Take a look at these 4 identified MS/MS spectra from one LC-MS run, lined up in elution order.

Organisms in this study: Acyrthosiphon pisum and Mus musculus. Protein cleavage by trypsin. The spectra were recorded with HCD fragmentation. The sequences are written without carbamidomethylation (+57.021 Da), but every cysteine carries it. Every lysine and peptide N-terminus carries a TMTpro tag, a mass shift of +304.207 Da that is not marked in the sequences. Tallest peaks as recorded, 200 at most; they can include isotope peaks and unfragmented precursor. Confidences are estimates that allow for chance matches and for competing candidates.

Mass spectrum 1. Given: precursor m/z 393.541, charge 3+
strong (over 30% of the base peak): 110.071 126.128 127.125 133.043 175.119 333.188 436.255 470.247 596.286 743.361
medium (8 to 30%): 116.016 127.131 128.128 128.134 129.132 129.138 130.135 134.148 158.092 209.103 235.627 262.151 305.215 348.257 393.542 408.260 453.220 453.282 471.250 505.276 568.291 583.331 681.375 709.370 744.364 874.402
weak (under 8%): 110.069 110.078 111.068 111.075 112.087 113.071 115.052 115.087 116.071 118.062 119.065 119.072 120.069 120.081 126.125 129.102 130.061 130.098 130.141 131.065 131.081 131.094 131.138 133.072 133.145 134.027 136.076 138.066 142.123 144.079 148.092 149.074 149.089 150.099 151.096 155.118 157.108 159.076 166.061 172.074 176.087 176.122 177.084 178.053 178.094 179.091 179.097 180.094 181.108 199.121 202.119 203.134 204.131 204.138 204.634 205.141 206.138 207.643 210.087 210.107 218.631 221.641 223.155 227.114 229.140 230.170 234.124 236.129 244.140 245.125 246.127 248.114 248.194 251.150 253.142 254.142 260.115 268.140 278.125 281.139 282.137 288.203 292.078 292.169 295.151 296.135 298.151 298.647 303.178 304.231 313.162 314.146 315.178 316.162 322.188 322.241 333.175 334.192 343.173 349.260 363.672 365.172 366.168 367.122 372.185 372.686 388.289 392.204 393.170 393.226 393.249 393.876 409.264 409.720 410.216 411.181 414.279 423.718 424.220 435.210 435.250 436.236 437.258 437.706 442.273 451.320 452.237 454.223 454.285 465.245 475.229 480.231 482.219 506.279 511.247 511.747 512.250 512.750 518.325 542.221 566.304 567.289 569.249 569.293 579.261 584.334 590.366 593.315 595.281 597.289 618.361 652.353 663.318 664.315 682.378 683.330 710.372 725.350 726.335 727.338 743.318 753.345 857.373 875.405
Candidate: MCLHASR
ID confidence: confident
Observed mass: 1177.601 Da
Assignments: 175.119 y1, 262.151 y2, 333.188 y3, 470.247 y4, 235.627 y4++, 583.331 y5, 292.169 y5++, 743.361 y6, 372.185 y6++, 436.255 b1, 596.286 b2, 709.370 b3, 423.718 b4++, 157.108 y1-H2O, 158.092 y1-NH3, 244.140 y2-H2O, 245.125 y2-NH3, 315.178 y3-H2O, 316.162 y3-NH3, 452.237 y4-H2O, 453.220 y4-NH3, 227.114 y4-NH3++, 566.304 y5-NH3, 725.350 y6-H2O, 726.335 y6-NH3, 363.672 y6-NH3++, 408.260 a1, 568.291 a2, 681.375 a3, 393.542 parent+++, 131.081 AS-CO internal, 159.076 AS internal, 181.108 HA-CO internal, 209.103 HA internal, 223.155 LH-CO internal, 251.150 LH internal, 278.125 HAS-H2O internal, 296.135 HAS internal, 322.188 LHA internal, 411.181 CLH internal, 482.219 CLHA internal, 110.071 immonium H, 112.087 immonium R-NH3, 133.043 immonium C(cam), 305.215 cleaved tag, 126.125 tag reporter, 126.128 tag reporter, 127.125 tag reporter, 127.131 tag reporter, 128.128 tag reporter, 128.134 tag reporter, 129.132 tag reporter, 129.138 tag reporter, 130.135 tag reporter, 130.141 tag reporter, 131.138 tag reporter, 133.145 tag reporter, 134.148 tag reporter, 111.075 immonium H isotope, 176.122 y1 isotope, 210.107 HA internal isotope, 236.129 y4++ isotope, 334.192 y3 isotope, 372.686 y6++ isotope, 393.876 parent+++ isotope, 409.264 a1 isotope, 424.220 b4++ isotope, 437.258 b1 isotope, 454.223 y4-NH3 isotope, 471.250 y4 isotope, 569.293 a2 isotope, 584.334 y5 isotope, 597.289 b2 isotope, 682.378 a3 isotope, 710.372 b3 isotope, 727.338 y6-NH3 isotope, 744.364 y6 isotope

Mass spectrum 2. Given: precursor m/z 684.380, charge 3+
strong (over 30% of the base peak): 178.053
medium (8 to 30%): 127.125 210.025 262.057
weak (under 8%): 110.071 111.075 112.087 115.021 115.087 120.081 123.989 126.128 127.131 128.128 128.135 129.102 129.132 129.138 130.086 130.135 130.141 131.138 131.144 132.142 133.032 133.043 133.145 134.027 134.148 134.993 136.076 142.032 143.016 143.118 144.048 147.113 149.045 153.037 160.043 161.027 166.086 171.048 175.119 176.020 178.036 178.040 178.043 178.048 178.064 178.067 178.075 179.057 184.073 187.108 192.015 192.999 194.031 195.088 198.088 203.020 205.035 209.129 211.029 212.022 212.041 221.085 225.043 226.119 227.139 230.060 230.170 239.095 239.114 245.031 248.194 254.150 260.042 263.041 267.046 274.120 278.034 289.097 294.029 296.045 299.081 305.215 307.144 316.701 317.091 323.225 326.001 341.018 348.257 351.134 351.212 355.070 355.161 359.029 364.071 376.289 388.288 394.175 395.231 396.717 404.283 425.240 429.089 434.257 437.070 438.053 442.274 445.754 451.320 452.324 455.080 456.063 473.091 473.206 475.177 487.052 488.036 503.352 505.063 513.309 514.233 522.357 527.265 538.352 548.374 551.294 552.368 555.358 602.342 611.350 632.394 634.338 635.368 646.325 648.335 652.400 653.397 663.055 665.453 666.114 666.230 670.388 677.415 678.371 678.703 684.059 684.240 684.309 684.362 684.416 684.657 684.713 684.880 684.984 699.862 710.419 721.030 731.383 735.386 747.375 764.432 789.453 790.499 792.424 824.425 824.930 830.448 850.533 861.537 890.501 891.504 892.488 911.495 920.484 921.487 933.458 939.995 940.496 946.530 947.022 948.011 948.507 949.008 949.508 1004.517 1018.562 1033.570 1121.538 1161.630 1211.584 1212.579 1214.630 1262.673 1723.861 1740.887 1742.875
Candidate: VVECQLQTHNSK
ID confidence: fairly confident
Observed mass: 2050.118 Da
Assignments: 451.320 y1, 538.352 y2, 652.400 y3, 789.453 y4, 395.231 y4++, 890.501 y5, 445.754 y5++, 1018.562 y6, 824.425 y11++, 404.283 b1, 503.352 b2, 632.394 b3, 792.424 b4, 920.484 b5, 1033.570 b6, 1161.630 b7, 1262.673 b8, 635.368 y3-NH3, 376.289 a1, 764.432 a4, 892.488 a5, 678.371 parent-H2O+++, 678.703 parent-NH3+++, 110.071 immonium H, 133.043 immonium C(cam), 305.215 cleaved tag, 126.128 tag reporter, 127.125 tag reporter, 127.131 tag reporter, 128.128 tag reporter, 128.135 tag reporter, 129.132 tag reporter, 129.138 tag reporter, 130.135 tag reporter, 130.141 tag reporter, 131.138 tag reporter, 131.144 tag reporter, 132.142 tag reporter, 133.145 tag reporter, 134.148 tag reporter, 111.075 immonium H isotope, 452.324 y1 isotope, 824.930 y11++ isotope, 891.504 y5 isotope, 921.487 b5 isotope

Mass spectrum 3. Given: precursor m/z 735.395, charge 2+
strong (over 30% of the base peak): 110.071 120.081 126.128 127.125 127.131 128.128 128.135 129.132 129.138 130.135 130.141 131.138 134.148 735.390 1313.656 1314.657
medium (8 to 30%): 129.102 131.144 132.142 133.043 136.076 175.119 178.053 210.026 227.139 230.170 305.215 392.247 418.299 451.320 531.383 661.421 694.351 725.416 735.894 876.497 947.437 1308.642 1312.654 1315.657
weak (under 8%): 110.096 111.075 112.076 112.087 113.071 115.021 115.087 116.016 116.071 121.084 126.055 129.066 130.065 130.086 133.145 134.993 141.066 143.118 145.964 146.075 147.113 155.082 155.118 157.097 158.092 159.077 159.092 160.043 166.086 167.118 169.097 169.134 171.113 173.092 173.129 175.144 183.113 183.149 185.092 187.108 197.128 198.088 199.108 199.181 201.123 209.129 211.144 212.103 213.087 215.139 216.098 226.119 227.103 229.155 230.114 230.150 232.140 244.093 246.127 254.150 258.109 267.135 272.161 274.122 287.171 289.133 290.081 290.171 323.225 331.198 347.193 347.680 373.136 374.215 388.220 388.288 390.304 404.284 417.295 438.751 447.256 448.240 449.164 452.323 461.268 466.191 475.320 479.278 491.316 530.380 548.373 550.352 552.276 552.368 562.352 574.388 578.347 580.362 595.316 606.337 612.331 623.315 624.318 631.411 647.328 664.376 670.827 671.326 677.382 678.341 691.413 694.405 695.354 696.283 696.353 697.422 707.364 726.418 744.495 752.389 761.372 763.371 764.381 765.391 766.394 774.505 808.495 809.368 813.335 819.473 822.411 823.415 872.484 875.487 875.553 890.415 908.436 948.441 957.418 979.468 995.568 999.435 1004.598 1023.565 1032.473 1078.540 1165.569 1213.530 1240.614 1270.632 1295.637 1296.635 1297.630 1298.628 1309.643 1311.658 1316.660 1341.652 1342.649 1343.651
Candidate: SVAVLTECMR
ID confidence: fairly confident
Observed mass: 1468.775 Da
Assignments: 175.119 y1, 466.191 y3, 696.283 y5, 809.368 y6, 908.436 y7, 979.468 y8, 1078.540 y9, 392.247 b1, 491.316 b2, 562.352 b3, 661.421 b4, 774.505 b5, 875.553 b6, 1004.598 b7, 158.092 y1-NH3, 289.133 y2-NH3, 449.164 y3-NH3, 890.415 y7-H2O, 735.390 parent++, 112.087 immonium R-NH3, 133.043 immonium C(cam), 305.215 cleaved tag, 126.128 tag reporter, 127.125 tag reporter, 127.131 tag reporter, 128.128 tag reporter, 128.135 tag reporter, 129.132 tag reporter, 129.138 tag reporter, 130.135 tag reporter, 130.141 tag reporter, 131.138 tag reporter, 131.144 tag reporter, 132.142 tag reporter, 133.145 tag reporter, 134.148 tag reporter, 735.894 parent++ isotope

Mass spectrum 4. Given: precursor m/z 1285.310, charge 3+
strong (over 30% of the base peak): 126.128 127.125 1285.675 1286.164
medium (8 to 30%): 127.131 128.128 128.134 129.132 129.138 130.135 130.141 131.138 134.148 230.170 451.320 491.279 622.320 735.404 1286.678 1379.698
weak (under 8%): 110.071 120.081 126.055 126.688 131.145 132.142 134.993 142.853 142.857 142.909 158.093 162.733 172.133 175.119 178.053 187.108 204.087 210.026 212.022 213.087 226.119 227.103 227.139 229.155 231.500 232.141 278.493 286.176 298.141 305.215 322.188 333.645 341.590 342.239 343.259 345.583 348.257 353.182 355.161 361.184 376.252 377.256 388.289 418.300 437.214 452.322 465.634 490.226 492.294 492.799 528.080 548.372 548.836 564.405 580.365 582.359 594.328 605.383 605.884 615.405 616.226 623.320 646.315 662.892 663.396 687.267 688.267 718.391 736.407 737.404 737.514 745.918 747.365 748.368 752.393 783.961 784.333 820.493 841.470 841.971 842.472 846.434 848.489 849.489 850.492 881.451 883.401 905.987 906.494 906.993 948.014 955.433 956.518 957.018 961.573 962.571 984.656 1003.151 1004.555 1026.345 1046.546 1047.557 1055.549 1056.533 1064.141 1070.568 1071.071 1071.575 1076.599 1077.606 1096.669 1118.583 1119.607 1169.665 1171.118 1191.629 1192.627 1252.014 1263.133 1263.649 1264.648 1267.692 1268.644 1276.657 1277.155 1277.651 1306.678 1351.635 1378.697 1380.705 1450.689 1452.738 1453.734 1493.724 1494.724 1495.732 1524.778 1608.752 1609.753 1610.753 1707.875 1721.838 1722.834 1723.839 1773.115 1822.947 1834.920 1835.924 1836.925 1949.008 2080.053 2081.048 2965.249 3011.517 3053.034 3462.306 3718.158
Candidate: KMDLIDLEDETIDAEVM[+15.9949]NSLAVTMDDFR
ID confidence: confident
Observed mass: 3852.908 Da
Assignments: 175.119 y1, 322.188 y2, 437.214 y3, 784.333 y6, 883.401 y7, 737.514 b1, 492.294 b3++, 1096.669 b4, 548.836 b4++, 605.383 b5++, 662.892 b6++, 783.961 b8++, 841.470 b9++, 905.987 b10++, 956.518 b11++, 1070.568 b13++, 158.093 y1-NH3, 1351.635 y12-CH4SO, 948.014 b11-NH3++, 1004.555 b12-NH3++, 120.081 immonium F, 305.215 cleaved tag, 126.128 tag reporter, 127.125 tag reporter, 127.131 tag reporter, 128.128 tag reporter, 128.134 tag reporter, 129.132 tag reporter, 129.138 tag reporter, 130.135 tag reporter, 130.141 tag reporter, 131.138 tag reporter, 131.145 tag reporter, 132.142 tag reporter, 134.148 tag reporter, 492.799 b3++ isotope, 605.884 b5++ isotope, 663.396 b6++ isotope, 841.971 b9++ isotope, 842.472 b9++ 2nd isotope, 957.018 b11++ isotope, 1071.071 b13++ isotope, 1071.575 b13++ 2nd isotope